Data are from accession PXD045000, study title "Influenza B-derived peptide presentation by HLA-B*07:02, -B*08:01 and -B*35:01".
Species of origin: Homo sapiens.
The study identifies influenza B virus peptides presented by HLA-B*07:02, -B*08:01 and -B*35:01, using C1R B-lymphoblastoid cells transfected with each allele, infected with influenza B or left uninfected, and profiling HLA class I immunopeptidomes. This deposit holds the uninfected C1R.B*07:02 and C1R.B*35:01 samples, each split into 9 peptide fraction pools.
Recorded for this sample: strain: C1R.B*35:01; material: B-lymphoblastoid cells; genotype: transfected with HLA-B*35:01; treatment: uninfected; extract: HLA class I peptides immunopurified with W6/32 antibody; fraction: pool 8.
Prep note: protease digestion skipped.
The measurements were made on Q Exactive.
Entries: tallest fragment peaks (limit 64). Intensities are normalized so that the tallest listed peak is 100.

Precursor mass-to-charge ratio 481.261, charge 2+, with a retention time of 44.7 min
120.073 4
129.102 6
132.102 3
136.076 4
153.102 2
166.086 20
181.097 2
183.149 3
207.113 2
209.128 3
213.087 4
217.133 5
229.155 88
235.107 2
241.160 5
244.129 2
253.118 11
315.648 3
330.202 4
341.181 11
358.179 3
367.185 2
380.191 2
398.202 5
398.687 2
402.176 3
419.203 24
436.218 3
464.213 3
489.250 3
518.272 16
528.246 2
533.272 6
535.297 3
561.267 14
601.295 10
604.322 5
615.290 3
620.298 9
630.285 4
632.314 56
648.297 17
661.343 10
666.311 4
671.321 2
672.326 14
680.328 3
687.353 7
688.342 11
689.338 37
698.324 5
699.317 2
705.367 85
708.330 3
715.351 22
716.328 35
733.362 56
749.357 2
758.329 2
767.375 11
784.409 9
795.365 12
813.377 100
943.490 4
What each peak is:
- 132.102: y1
- 229.155: y2
- 330.202: y3
- 419.203: b3
- 518.272: b4
- 632.314: b5
- 733.362: b6
- 367.185: b6(2+)
- 402.176: b3-17
- 615.290: b5-17
- 715.351: b6-18
- 716.328: b6-17
- 358.179: b6-18(2+)
- 604.322: a5
- 705.367: a6
Putative peptide: RFDVNTPL, 99%
Modifications: none
Chemical formula: C43H68N12O13
Theoretical neutral mass: 960.5029 Da
Share of listed intensity explained: 50%
Cleavages seen: 5 of 7
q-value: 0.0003
Protein: Ankyrin repeat and SOCS box protein 2 (ASB2, Q96Q27)
Location: 392-399
Measured neutral mass: 960.507 Da
Probably co-isolated: FPDKGYSF (2+), giving y1 166.086, y2 253.118, y5 601.295, b6 708.330, b7 795.365, y7 813.377